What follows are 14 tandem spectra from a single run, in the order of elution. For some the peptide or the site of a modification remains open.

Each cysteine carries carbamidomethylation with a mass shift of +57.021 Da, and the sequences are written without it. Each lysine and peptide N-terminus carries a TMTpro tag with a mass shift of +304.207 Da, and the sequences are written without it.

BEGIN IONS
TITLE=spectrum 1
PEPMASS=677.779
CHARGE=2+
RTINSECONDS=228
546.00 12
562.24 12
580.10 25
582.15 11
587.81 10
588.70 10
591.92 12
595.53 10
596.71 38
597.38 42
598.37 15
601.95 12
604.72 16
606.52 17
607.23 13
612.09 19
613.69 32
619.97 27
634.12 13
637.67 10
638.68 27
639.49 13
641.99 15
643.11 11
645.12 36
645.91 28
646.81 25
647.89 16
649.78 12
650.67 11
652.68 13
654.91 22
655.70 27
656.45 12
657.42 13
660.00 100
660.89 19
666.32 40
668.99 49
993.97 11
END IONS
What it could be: no peptide assigned
Measured neutral mass: 1353.543 Da

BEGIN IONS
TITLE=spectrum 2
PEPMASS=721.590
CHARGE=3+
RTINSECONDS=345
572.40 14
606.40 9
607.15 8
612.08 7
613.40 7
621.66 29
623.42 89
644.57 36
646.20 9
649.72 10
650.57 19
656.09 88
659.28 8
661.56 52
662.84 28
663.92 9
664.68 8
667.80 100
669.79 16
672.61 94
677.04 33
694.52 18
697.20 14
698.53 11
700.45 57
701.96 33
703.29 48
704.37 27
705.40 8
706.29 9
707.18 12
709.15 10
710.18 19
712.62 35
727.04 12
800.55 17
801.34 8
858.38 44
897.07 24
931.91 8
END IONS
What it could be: no peptide assigned
Measured neutral mass: 2161.748 Da

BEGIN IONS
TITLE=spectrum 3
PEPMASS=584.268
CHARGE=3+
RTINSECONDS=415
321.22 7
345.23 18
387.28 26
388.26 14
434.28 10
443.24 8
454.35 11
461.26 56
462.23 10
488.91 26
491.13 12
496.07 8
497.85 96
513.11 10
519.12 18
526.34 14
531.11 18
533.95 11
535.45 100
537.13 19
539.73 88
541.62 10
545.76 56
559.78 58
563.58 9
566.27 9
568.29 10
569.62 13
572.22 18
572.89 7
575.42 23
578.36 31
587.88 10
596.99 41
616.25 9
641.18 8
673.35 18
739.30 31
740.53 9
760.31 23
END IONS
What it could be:
  SS(ph)PTPHSGPCPSR: 65%
  S(ph)SPTPHSGPCPSR: 5%
Positional isomers that this scan does not fully resolve.
Measured neutral mass: 1749.782 Da
Labelled peaks under the best match:
497.85 → y9^2+
539.73 → b7^2+
461.26 → b2-H3PO4
596.99 → y11^2+
578.36 → precursor-H2O^3+
739.30 → b4-H2O
760.31 → y7
673.35 → y6
519.12 → y4
568.29 → b8^2+ or b9-H3PO4^2+
462.23 → b2-H3PO4 M+1
616.25 → y5
496.07 → b6^2+

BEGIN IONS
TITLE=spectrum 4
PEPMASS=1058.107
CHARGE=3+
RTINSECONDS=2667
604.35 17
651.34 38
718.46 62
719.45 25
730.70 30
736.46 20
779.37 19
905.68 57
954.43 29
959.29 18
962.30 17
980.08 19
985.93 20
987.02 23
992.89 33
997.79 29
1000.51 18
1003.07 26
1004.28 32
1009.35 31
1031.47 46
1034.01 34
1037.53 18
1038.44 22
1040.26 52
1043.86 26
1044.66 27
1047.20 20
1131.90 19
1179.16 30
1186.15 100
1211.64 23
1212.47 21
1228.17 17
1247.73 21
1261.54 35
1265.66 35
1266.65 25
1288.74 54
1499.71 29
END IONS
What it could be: unknown
Measured neutral mass: 3171.299 Da

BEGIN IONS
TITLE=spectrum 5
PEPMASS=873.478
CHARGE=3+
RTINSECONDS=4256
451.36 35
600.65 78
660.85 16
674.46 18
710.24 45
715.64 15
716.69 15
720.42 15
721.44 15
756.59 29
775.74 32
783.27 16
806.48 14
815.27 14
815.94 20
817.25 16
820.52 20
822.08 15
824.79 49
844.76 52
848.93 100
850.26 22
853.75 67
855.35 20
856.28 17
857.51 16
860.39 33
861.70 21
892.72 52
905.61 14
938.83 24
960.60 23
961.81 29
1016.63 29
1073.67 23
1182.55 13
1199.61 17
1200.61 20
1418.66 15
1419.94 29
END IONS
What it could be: unidentified
Measured neutral mass: 2617.412 Da

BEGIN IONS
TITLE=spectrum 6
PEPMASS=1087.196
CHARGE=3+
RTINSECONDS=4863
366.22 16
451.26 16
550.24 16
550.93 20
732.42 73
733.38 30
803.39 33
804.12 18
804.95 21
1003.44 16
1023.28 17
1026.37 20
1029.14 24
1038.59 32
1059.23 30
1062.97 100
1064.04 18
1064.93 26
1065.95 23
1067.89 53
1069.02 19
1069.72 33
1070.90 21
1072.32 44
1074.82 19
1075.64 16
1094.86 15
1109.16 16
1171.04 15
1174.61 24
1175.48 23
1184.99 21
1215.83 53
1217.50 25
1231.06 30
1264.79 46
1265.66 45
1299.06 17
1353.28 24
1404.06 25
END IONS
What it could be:
  LASEDAALVDDDEESDT(ph)PAQAPLAK: 70%
  LASEDAALVDDDEES(ph)DTPAQAPLAK: 20%
Positional isomers that this scan does not fully resolve.
Measured neutral mass: 3258.566 Da
Labelled peaks under the best match:
732.42 → y4
1215.83 → b21-H3PO4^2+
1264.79 → b21^2+
803.39 → y5
733.38 → y4 M+1
1174.61 → b9
1184.99 → y19^2+
550.24 → y8^2+
451.26 → y1

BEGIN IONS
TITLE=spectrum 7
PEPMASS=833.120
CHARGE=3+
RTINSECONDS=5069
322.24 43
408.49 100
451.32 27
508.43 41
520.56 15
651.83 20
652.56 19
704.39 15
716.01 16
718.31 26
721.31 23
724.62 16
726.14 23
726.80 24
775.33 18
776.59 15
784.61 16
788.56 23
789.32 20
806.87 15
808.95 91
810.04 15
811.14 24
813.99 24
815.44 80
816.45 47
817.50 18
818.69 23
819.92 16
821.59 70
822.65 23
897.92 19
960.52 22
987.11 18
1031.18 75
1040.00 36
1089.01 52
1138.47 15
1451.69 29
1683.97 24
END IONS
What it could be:
  TIS(ph)PPSAVVETDTPPIGK: 60%
  TISPPS(ph)AVVETDTPPIGK: 25%
Positional isomers that this scan does not fully resolve.
Measured neutral mass: 2496.338 Da
Labelled peaks under the best match:
408.49 → y5^2+
815.44 → y5
816.45 → y5 M+1
508.43 → y2
451.32 → y1
718.31 → y4
721.31 → y11-H2O^2+
897.92 → y15-NH3^2+ or y15-H2O^2+
1138.47 → b9-H3PO4

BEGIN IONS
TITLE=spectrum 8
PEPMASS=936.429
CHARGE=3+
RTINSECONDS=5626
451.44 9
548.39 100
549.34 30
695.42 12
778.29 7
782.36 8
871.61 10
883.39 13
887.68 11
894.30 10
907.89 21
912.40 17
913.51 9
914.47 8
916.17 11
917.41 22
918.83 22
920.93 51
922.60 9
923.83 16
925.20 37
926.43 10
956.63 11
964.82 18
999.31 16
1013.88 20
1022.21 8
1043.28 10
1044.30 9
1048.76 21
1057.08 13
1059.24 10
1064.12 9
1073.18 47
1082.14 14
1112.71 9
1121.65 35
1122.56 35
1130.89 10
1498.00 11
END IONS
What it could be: no reliable match
Measured neutral mass: 2806.265 Da

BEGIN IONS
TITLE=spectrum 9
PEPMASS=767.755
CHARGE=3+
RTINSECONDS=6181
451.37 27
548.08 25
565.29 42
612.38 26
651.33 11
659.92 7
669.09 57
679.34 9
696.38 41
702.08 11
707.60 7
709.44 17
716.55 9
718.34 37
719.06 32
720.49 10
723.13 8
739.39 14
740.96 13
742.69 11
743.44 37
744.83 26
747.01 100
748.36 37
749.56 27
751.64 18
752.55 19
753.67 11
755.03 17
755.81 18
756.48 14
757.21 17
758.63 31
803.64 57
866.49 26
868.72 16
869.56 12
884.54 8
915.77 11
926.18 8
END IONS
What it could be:
  SETITEEELVGLMNK: 90%
Modified residues: only the fixed ones; Elemental formula: C87[13C]14H171N19[15N]4O34S; Calculated mass: 2300.2431 Da; Matched intensity: 52%; Measured neutral mass: 2300.243 Da
Labelled peaks:
747.01 → b11^2+
669.09 → y9^2+ or b9^2+
803.64 → b12^2+
565.29 → y2
696.38 → y3
718.34 → b10^2+
451.37 → y1
612.38 → b8^2+
866.49 → y5
548.08 → b7^2+
709.44 → b10-H2O^2+
679.34 → y3-NH3
926.18 → b14^2+
707.60 → a4

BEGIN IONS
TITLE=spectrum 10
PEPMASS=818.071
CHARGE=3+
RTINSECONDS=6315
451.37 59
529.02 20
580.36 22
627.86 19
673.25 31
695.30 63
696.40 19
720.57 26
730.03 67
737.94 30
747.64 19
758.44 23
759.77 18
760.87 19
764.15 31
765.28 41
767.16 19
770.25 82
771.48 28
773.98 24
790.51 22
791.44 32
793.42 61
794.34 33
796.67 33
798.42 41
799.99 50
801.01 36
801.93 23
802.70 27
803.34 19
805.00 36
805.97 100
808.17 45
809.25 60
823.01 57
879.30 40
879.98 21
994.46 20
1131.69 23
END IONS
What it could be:
  MFSEADACELWIDEK: 90%
Modified residues: only the fixed ones; Elemental formula: C96[13C]14H168N20[15N]4O34S2; Calculated mass: 2451.1947 Da; Matched intensity: 32%; Measured neutral mass: 2451.191 Da
Labelled peaks:
730.03 → b10^2+
695.30 → y3
451.37 → y1
823.01 → b11^2+
808.17 → y4
879.30 → b12^2+
673.25 → b9^2+
580.36 → y2
790.51 → y4-H2O
529.02 → b7^2+
994.46 → y5
696.40 → y3 M+1

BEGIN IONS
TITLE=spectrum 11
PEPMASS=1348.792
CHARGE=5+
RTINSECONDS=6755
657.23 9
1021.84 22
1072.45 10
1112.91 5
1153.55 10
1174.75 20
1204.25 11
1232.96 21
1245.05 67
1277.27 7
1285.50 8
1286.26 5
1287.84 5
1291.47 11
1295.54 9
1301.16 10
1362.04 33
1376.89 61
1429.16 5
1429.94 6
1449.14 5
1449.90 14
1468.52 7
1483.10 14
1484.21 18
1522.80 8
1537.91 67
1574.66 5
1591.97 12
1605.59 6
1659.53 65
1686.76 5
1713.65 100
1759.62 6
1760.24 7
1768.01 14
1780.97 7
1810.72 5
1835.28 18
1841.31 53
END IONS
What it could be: unknown
Measured neutral mass: 6738.924 Da

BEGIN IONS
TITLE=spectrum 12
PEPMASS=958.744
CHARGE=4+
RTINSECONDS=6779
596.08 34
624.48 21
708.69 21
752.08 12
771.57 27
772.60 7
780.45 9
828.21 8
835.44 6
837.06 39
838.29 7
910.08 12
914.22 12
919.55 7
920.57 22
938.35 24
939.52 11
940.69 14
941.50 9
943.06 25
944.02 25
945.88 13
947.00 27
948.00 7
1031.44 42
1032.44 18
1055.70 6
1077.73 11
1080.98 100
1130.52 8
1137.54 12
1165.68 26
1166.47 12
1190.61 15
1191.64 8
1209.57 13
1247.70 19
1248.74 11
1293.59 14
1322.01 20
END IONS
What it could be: not identified
Measured neutral mass: 3830.947 Da

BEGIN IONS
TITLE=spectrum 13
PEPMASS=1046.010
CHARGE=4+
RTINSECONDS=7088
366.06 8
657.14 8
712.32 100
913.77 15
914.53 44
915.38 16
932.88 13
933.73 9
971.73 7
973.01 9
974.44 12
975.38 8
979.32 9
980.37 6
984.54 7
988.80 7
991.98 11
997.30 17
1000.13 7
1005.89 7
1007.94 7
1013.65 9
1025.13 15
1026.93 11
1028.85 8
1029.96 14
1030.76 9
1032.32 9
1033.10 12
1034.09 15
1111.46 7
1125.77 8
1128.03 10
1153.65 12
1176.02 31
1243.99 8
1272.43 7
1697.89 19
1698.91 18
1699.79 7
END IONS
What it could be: unknown
Measured neutral mass: 4180.011 Da

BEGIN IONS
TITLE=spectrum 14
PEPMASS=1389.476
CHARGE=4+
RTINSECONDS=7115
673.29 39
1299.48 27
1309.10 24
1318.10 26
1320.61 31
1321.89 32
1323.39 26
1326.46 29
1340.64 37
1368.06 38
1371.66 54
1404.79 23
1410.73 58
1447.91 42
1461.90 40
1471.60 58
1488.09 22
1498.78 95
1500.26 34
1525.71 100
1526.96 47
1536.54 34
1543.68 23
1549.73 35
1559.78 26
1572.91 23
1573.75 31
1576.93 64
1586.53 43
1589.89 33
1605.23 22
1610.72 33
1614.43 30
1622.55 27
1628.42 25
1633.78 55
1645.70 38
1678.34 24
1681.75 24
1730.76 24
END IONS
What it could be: no reliable match
Measured neutral mass: 5553.875 Da

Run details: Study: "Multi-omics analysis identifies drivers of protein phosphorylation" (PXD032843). Species sampled: Mus musculus. Sample details: strain: Collaborative Cross strains (mixed in multiplex); material: kidney; treatment: fasted 6 hours; extract: Fe-NTA phosphopeptide enrichment; multiplexed samples: male and female mice of 58 Collaborative Cross strains plus pooled reference. Cleaved with trypsin. Fragmentation was done with CID. Fragments were measured at unit resolution, so match them within 0.5 m/z.